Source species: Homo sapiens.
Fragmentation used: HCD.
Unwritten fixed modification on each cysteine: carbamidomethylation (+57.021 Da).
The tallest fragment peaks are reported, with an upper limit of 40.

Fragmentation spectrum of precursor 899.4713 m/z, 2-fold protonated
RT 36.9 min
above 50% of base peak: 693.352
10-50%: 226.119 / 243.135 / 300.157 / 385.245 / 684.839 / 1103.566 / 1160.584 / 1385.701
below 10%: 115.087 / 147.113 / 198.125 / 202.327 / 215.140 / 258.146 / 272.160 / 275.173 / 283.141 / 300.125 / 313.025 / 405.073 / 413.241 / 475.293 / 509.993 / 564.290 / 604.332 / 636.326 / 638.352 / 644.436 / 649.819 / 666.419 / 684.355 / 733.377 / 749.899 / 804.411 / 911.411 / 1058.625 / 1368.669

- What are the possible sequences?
  IEGLPQGPTTAEETVQK
Posterior probability: 0.99

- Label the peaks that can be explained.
  * 693.352 = y13^2
* 1385.701 = y13
* 300.157 = b3
* 1160.584 = y11
* 385.245 = a4
* 226.119 = int(PQ)
* 243.135 = b2
* 1103.566 = y10
* 684.839 = y13-NH3^2
* 215.140 = a2
* 283.141 = int(PQG)
* 804.411 = y7
* 413.241 = b4
* 604.332 = y5
* 275.173 = y2
* 733.377 = y6
* 475.293 = y4
* 258.146 = y2-NH3
* 638.352 = b6
* 1368.669 = y13-NH3
* 749.899 = y14^2
* 147.113 = y1
* 272.160 = a3
* 198.125 = int(PQ-CO)